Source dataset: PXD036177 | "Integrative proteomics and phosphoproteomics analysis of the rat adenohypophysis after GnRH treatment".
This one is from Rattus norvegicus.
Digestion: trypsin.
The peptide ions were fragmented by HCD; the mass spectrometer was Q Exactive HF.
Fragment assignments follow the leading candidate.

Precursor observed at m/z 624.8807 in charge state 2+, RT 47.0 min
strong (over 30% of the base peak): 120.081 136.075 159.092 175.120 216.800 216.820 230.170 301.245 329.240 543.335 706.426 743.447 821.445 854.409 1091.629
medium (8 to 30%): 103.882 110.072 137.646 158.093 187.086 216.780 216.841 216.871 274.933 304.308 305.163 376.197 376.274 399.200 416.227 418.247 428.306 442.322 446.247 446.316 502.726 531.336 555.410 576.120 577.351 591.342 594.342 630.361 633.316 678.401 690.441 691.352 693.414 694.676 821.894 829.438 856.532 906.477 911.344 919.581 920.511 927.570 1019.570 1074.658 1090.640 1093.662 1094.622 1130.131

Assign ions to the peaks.
* 120.081 = immonium F
* 158.093 = y1-NH3
* 175.120 = y1
* 230.170 = cleaved tag
* 301.245 = a1
* 305.163 = y2-NH3
* 329.240 = b1
* 376.197 = y3-NH3
* 428.306 = b2
* 543.335 = b3
* 630.361 = b4
* 706.426 = y6
* 743.447 = b5
* 821.445 = y7
* 856.532 = b6
* 920.511 = y8
* 927.570 = b7
* 1074.658 = b8

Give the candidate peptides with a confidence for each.
1) [TMT6plex]-VVN[Deamidated]SILAFR - 99%